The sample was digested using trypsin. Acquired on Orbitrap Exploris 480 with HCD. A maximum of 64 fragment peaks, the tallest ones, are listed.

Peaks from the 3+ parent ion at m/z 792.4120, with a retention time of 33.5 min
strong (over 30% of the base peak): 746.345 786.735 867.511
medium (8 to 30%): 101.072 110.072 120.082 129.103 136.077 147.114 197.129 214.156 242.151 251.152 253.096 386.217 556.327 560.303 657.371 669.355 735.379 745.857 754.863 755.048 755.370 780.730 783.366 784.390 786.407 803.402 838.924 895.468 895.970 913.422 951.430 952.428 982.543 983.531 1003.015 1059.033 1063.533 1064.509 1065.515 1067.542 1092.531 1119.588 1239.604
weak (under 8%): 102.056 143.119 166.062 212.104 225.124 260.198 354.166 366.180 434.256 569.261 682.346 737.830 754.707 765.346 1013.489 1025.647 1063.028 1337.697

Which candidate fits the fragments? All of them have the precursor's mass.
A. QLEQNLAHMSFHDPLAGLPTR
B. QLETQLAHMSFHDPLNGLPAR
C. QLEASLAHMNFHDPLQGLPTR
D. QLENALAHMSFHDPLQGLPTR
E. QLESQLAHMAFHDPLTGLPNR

E, sequence QLESQLAHMAFHDPLTGLPNR. Totals of matched b and y ions: 4 for A, 4 for B, 3 for C, 4 for D and 17 for E.

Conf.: 0.99
Ion assignments: a1 101.072 | Imm-E 102.056 | Imm-H 110.072 | Imm-F 120.082 | internal PN 212.104 | a2 214.156 | b2-NH3 225.124 | b2 242.151 | internal HD 253.096 | b3-NH3 354.166 | y3 386.217 | y8++ 434.256 | y5 556.327 | y10++ 560.303 | b5-NH3 569.261 | y6 657.371 | y12++ 669.355 | b6-NH3 682.346 | b13-H2O++ 745.857 | b13-NH3++ 746.345 | b13++ 754.863 | b13++ iso1 755.370 | precursor-H2O+++ 786.407 | precursor-NH3+++ 786.735 | y14++ 803.402 | y15++ 838.924 | y8 867.511 | y16++ 895.468 | y16++ iso1 895.970 | y9 982.543 | y18++ 1003.015 | y19-NH3++ 1059.033 | y19++ 1067.542 | b10-NH3 1092.531 | y10 1119.588 | b11-NH3 1239.604 | y12 1337.697